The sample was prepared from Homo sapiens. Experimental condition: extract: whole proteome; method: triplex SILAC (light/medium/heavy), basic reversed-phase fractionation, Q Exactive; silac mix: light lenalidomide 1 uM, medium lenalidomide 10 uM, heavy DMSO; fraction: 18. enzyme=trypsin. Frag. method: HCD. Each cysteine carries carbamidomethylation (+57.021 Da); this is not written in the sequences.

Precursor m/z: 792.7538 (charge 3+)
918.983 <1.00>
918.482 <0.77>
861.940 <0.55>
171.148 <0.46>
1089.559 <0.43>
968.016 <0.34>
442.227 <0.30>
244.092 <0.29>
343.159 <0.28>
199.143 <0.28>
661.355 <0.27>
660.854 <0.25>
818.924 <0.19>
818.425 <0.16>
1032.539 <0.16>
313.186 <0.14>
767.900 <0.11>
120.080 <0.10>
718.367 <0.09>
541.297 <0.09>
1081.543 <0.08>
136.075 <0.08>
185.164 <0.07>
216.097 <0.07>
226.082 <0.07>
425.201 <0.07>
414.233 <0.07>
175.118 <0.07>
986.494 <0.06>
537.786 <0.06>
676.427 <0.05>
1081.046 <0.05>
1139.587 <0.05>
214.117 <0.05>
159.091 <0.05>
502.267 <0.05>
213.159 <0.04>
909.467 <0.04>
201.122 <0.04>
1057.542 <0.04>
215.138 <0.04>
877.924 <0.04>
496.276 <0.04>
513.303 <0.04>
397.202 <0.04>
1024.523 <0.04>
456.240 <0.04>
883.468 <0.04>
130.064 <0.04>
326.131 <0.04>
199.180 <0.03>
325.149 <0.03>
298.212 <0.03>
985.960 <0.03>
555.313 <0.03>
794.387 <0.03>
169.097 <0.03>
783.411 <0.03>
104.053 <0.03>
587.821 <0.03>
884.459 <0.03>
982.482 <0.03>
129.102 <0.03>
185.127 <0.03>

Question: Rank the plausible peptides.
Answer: VVNEVLSTVDFVAPDDRVVFR [high, 99%]

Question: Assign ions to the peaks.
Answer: 120.08 is imm(F), 169.10 is AP internal, 171.15 is a2, 175.12 is y1, 185.16 is VL-CO internal, 199.14 is b2, 201.12 is LS internal, 213.16 is VL internal, 214.12 is VN internal, 216.10 is NE-CO internal, 226.08 is NE-H2O internal, 244.09 is NE internal, 313.19 is b3, 325.15 is VNE-H2O internal, 343.16 is VNE internal, 414.23 is a4, 425.20 is b4-NH3, 442.23 is b4, 456.24 is NEVL internal, 502.27 is y8²⁺, 513.30 is a5, 537.79 is y9²⁺, 541.30 is b5, 660.85 is y11²⁺, 661.36 is y11²⁺ 13C, 676.43 is y5, 718.37 is y12²⁺, 767.90 is y13²⁺, 818.43 is y14²⁺, 818.92 is y14²⁺ 13C, 861.94 is y15²⁺, 918.48 is y16²⁺, 918.98 is y16²⁺ 13C, 968.02 is y17²⁺, 986.49 is y8-NH3, 1032.54 is y18²⁺, 1057.54 is y9-NH3, 1081.05 is y19-NH3²⁺, 1081.54 is y19-NH3²⁺ 13C, 1089.56 is y19²⁺